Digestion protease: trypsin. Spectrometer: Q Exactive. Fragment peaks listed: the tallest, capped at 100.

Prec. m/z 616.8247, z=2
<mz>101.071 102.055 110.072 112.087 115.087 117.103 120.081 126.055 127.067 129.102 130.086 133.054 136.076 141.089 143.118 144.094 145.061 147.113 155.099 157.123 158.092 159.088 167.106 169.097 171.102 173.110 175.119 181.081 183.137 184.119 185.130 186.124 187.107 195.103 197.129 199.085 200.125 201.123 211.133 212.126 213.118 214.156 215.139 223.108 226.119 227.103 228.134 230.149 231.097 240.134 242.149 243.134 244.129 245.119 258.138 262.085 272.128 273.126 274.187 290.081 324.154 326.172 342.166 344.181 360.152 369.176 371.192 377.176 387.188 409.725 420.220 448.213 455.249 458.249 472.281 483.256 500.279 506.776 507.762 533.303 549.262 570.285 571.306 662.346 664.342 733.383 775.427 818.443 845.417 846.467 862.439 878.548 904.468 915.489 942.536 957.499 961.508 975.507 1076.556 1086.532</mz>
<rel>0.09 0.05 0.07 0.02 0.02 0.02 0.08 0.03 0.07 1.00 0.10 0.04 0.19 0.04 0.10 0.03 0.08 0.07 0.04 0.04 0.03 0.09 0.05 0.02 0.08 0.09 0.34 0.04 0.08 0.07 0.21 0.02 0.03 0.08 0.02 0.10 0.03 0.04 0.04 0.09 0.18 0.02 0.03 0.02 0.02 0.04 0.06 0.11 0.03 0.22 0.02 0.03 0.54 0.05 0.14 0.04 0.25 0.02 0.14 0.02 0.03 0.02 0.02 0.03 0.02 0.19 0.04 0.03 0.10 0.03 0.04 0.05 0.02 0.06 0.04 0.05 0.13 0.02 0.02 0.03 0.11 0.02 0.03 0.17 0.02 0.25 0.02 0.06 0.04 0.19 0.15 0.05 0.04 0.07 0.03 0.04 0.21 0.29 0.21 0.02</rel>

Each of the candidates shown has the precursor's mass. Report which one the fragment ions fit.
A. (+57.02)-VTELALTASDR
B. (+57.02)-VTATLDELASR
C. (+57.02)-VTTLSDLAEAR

(A)
The b and y ions that match come to 11 for A, 4 for B and 4 for C.

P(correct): 0.85
Explained peaks:
175.119 → y1
377.176 → y3
448.213 → y4
549.262 → y5
662.346 → y6
733.383 → y7
846.467 → y8
975.507 → y9
1076.556 → y10
387.188 → b3
571.306 → b5
158.092 → y1-NH3
360.152 → y3-NH3
957.499 → y9-H2O
240.134 → b2-H2O
369.176 → b3-H2O
129.102 → a1
230.149 → a2
185.130 → LA internal
197.129 → LT-H2O internal
215.139 → LT internal
231.097 → TE internal
243.134 → EL internal
326.172 → TEL-H2O internal
344.181 → TEL internal
102.055 → imm(E)
112.087 → imm(R-NH3)